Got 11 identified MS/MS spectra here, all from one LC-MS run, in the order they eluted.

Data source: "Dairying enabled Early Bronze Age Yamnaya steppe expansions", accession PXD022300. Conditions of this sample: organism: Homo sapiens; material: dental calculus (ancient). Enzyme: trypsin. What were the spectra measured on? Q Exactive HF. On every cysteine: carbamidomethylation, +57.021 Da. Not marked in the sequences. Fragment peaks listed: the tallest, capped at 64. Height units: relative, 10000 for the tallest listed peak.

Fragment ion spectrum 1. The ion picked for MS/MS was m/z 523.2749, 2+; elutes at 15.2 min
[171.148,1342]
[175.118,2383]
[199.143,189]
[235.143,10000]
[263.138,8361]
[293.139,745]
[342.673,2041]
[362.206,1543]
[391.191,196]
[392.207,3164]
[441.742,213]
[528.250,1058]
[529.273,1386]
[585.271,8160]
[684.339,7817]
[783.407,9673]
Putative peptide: YVVVGHSER, 99%
Assigned peaks:
int(VV-CO) 171.148
y1 175.118
int(VV) 199.143
a2 235.143
b2 263.138
y5++ 293.139
y6++ 342.673
b3 362.206
y3 391.191
y7++ 392.207
y8++ 441.742
y4 528.250
y5 585.271
y6 684.339
y7 783.407

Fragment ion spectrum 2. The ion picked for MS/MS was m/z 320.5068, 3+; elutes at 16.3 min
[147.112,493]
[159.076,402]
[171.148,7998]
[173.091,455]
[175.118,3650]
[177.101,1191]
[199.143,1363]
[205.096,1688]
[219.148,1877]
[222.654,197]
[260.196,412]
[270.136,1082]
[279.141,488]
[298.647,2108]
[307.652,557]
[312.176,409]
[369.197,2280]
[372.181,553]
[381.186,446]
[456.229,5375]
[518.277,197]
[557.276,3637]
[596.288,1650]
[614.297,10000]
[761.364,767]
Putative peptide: VVFGTSGHR, 99%
Assigned peaks:
int(GT) 159.076
a2 171.148
y1 175.118
int(FG-CO) 177.101
b2 199.143
int(FG) 205.096
y5-H2O++ 270.136
y5++ 279.141
y6-H2O++ 298.647
y6++ 307.652
y2 312.176
y3 369.197
y7-H2O++ 372.181
y7++ 381.186
y4 456.229
y5 557.276
y6-H2O 596.288
y6 614.297
y7 761.364

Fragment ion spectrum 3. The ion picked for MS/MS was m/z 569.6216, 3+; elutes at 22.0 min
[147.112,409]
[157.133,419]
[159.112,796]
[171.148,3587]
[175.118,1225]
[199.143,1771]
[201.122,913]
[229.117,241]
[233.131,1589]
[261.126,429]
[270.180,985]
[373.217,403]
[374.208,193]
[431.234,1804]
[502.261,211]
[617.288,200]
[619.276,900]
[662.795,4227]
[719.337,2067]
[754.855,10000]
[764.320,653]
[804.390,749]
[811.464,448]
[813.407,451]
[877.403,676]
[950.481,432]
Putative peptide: VVALSGGYEREDANAR, 90%
Assigned peaks:
a2 171.148
y1 175.118
b2 199.143
int(LS) 201.122
b3 270.180
y4 431.234
y11++ 619.276
y12++ 662.795
y13++ 719.337
y14++ 754.855
y15++ 804.390

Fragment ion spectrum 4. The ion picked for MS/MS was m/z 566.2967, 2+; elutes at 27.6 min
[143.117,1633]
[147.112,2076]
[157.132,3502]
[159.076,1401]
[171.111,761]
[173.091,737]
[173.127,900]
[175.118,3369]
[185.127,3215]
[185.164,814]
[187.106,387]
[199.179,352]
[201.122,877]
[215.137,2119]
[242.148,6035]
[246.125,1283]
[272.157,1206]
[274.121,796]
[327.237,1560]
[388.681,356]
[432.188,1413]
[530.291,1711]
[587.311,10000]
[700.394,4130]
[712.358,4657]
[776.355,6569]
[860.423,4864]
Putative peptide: TGLCIGPGGATK, 99%
Assigned peaks:
int(GL-CO) 143.117
y1 147.112
b2 159.076
int(GL) 171.111
int(AT) 173.091
int(LC-CO) 246.125
b3 272.157
int(LC) 274.121
b4 432.188
y6 530.291
y7 587.311
y8 700.394
y9 860.423

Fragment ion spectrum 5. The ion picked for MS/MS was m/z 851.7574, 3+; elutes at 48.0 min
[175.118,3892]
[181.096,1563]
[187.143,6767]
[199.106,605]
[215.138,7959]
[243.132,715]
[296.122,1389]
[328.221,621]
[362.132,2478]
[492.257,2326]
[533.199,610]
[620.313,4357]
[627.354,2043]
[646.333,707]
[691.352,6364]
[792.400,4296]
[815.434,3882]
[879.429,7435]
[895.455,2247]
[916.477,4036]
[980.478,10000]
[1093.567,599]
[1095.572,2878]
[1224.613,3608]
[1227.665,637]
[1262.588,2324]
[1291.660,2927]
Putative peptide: TLLETTAQM(+15.99)AADPTLTSTAQAM(+15.99)VR, 90%
Assigned peaks:
y1 175.118
int(PT-H2O) 181.096
a2 187.143
int(PT) 199.106
b2 215.138
int(LE) 243.132
b3 328.221
y4 492.257
y5 620.313
y6-CH4SO 627.354
y12++ 646.333
y6 691.352
y7 792.400
y8-CH4SO 815.434
y8 879.429
y9-CH4SO 916.477
y9 980.478
y10 1093.567
y12-CH4SO 1227.665
b12 1262.588
y12 1291.660

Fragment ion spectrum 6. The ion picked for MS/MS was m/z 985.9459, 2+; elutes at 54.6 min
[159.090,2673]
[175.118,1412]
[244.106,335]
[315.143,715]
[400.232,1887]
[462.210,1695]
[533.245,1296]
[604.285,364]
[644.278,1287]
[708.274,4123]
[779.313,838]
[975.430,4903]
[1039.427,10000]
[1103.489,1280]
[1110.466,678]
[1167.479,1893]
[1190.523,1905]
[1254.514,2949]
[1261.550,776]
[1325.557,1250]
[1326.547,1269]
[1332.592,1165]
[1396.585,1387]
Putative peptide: IAGWFAASGAPYAPEM(+15.99)CR, 99%
Assigned peaks:
imm. W 159.090
y1 175.118
int(GW) 244.106
int(AGW) 315.143
int(AGWF) 462.210
y5-CH4SO 644.278
y5 708.274
y6 779.313
y8-CH4SO 975.430
y8 1039.427
y10-CH4SO 1103.489
y9 1110.466
y10 1167.479
y11-CH4SO 1190.523
y11 1254.514
y12-CH4SO 1261.550
y12 1325.557
y13-CH4SO 1332.592
y13 1396.585

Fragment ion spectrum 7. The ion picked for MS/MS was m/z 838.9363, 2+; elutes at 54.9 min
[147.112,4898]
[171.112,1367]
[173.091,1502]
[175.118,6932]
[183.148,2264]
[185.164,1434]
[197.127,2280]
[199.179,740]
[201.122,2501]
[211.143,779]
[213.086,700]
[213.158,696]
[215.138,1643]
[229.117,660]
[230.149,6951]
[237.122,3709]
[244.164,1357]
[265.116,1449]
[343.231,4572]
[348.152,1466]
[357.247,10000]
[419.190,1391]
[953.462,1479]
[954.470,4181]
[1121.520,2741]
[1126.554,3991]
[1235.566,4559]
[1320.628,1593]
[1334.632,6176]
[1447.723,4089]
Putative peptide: TKIVNSWNDFDPLK, 90%
Assigned peaks:
y1 147.112
int(PL-CO) 183.148
int(IV-CO) 185.164
int(PL) 211.143
int(DP) 213.086
int(IV) 213.158
b2 230.149
b3 343.231
y3 357.247
y9 1121.520
y10 1235.566
b11 1320.628
y11 1334.632
y12 1447.723

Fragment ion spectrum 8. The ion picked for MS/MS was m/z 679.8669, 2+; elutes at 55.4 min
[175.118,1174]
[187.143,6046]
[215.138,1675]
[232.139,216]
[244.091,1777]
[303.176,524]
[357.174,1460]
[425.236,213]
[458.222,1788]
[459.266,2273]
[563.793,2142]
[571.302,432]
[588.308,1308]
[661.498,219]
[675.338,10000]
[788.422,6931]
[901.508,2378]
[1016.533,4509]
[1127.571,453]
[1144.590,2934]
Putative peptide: TLQDLISEGVAGR, 99%
Assigned peaks:
y1 175.118
a2 187.143
b2 215.138
y2 232.139
int(QD) 244.091
y3 303.176
int(LQD) 357.174
b4 458.222
y5 459.266
y11-H2O++ 563.793
b5 571.302
y6 588.308
y7 675.338
y8 788.422
y9 901.508
y10 1016.533
y11-NH3 1127.571
y11 1144.590

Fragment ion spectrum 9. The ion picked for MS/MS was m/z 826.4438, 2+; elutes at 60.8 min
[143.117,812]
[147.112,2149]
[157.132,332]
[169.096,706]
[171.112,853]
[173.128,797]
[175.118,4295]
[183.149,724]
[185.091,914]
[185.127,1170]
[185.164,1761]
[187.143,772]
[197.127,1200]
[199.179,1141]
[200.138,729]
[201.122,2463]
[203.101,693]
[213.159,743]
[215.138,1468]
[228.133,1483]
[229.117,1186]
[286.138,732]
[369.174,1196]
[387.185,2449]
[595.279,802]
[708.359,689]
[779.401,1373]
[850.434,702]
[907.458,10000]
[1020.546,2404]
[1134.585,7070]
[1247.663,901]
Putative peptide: TTTTINLGAALAEYGR, 90%
Assigned peaks:
int(LG-CO) 143.117
int(AL-CO) 157.132
int(LG) 171.112
y1 175.118
b2-H2O 185.091
int(AL) 185.127
int(TI-CO) 187.143
int(TI-H2O) 197.127
int(IN-CO) 200.138
b2 203.101
int(TI) 215.138
int(IN) 228.133
b3-H2O 286.138
b4-H2O 387.185
y5 595.279
y6 708.359
y7 779.401
y8 850.434
y9 907.458
y10 1020.546
y11 1134.585
y12 1247.663

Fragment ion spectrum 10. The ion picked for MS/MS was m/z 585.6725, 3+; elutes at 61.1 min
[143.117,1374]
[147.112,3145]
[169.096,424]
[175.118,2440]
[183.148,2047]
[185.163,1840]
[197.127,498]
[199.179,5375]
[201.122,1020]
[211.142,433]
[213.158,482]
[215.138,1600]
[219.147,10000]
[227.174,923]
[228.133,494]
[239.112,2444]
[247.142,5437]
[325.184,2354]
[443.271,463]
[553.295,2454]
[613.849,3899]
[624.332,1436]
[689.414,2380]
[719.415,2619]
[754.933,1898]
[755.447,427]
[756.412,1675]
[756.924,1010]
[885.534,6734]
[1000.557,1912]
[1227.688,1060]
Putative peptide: FVAPLNLDPVVESVKK, 90%
Assigned peaks:
y1 147.112
int(AP) 169.096
int(PL-CO) 183.148
int(PV) 197.127
int(PL) 211.142
a2 219.147
int(LN) 228.133
b2 247.142
int(PLN) 325.184
y8++ 443.271
int(PLNLD) 553.295
y6 689.414
y13++ 719.415
y14++ 754.933
b7 755.447
y8 885.534
y9 1000.557
y11 1227.688

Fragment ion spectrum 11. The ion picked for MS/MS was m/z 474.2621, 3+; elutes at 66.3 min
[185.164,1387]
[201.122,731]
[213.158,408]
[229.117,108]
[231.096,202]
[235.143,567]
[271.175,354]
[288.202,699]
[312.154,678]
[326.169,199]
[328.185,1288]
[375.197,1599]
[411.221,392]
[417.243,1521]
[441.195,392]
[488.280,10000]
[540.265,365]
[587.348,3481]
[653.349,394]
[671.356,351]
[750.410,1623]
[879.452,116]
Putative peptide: LVDLTEYVAERL, 99%
Assigned peaks:
a2 185.164
int(DL-CO) 201.122
b2 213.158
int(DL) 229.117
int(TE) 231.096
y2-NH3 271.175
y2 288.202
b3 328.185
y3 417.243
y4 488.280
y5 587.348
b6-H2O 653.349
b6 671.356
y6 750.410
y7 879.452